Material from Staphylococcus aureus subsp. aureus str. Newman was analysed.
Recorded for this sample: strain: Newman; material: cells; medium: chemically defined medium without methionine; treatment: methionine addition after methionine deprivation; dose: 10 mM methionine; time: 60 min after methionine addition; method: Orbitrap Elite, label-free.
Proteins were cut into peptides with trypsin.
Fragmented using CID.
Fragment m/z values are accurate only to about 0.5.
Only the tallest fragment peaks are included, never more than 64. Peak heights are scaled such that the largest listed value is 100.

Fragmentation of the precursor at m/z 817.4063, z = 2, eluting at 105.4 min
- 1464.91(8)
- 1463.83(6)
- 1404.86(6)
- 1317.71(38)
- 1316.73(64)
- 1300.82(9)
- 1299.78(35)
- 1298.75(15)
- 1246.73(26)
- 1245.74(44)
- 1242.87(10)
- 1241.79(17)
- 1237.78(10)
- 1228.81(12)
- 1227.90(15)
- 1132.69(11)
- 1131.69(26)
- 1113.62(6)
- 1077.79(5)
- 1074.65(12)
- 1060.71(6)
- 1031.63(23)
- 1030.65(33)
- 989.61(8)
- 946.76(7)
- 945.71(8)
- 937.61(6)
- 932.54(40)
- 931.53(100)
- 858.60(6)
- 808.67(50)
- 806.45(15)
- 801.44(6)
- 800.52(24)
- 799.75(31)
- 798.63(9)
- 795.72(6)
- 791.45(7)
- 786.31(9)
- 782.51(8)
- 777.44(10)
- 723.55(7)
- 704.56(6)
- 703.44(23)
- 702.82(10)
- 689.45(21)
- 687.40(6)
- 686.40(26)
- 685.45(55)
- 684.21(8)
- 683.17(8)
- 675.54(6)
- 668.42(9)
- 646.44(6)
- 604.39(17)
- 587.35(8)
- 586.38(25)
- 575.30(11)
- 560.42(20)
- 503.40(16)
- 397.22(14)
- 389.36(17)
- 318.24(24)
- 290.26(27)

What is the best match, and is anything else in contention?
[+57.0215]-LFANTVIEEYSYK [0.85]

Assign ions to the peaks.
290.26 is a2; 318.24 is b2; 389.36 is b3; 397.22 is y3; 503.40 is b4; 560.42 is y4; 586.38 is b5-H2O; 604.39 is b5; 675.54 is a6; 685.45 is b6-H2O; 686.40 is b6-H2O 13C; 689.45 is y5; 703.44 is b6; 704.56 is b6 13C; 723.55 is y12-H2O^2; 798.63 is b7-H2O; 808.67 is p-H2O^2; 931.53 is y7; 932.54 is y7 13C; 945.71 is b8; 1030.65 is y8; 1031.63 is y8 13C; 1074.65 is b9; 1113.62 is y9-H2O; 1131.69 is y9; 1132.69 is y9 13C; 1237.78 is b10; 1245.74 is y10; 1246.73 is y10 13C; 1298.75 is y11-H2O; 1299.78 is y11-NH3; 1300.82 is y11-NH3 13C; 1316.73 is y11; 1317.71 is y11 13C; 1463.83 is y12

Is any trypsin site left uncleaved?
None.

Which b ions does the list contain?
b2, b3, b4, b5, b6, b8, b9 and b10.